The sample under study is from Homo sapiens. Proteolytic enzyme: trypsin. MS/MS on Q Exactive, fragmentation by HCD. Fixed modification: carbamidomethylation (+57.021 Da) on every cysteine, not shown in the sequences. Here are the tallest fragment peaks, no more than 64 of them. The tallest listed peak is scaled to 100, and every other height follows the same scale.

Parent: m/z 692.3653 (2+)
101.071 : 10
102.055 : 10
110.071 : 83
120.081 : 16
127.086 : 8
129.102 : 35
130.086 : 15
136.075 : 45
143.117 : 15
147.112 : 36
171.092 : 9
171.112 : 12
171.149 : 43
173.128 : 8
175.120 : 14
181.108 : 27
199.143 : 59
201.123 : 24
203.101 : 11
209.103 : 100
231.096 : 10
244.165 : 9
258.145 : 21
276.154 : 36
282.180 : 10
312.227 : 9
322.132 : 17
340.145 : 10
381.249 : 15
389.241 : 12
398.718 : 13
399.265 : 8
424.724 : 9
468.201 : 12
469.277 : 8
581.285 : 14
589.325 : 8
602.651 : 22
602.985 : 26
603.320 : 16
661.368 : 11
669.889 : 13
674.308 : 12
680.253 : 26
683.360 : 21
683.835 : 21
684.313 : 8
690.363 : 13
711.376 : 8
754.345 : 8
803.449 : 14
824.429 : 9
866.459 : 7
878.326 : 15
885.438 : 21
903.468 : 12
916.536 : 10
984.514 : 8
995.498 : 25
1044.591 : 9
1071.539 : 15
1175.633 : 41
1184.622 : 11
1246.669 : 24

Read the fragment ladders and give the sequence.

The precursor at m/z 692.3653, charge 2+, has a neutral mass of 1382.716 Da.

From a start of water plus a proton (19.018), the y ions read from the C-terminal end:
y1 147.112: +128.094 = K
y2 276.154: +129.042 = E
y3 389.241: +113.087 = L/I
y5 589.325: +200.084 = possibly A + E
y6 690.363: +101.038 = T
y7 803.449: +113.086 = L/I
y8 916.536: +113.087 = L/I
y9 1044.591: +128.055 = Q
y10 1175.633: +131.042 = M
y11 1246.669: +71.036 = A
How far from the last y ion to MH+? 137.05 = H

b series, N-terminal end first, starting from the mass of a proton (1.007):
b2 209.103: +208.096 = possibly A + H
b3 340.145: +131.042 = M
b4 468.201: +128.056 = Q
b5 581.285: +113.084 = L/I
b? 866.459: +285.174 = residues not identified by this step
b? 995.498: +129.039 = E
Gap between the last b ion and the whole peptide (MH+, less water): 370.21 = residues not identified by this step

b 866.459 plus y 589.325 differs from the neutral mass plus two protons by 71.05 = A

The matched peptide reads HAMQLLTAEIEK and has a calculated mass of 1382.723 Da. Note that the steps do not separate L from I.

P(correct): 99%
Fragment matches: 101.071 -> immonium Q, 102.055 -> immonium E, 110.071 -> immonium H, 129.102 -> y1-H2O, 130.086 -> y1-NH3, 147.112 -> y1, 181.108 -> a2, 209.103 -> b2, 258.145 -> y2-H2O, 276.154 -> y2, 322.132 -> b3-H2O, 340.145 -> b3, 389.241 -> y3, 424.724 -> b8-H2O++, 468.201 -> b4, 581.285 -> b5, 589.325 -> y5, 683.360 -> p-H2O++, 690.363 -> y6, 803.449 -> y7, 866.459 -> b8, 916.536 -> y8, 995.498 -> b9, 1044.591 -> y9, 1175.633 -> y10, 1246.669 -> y11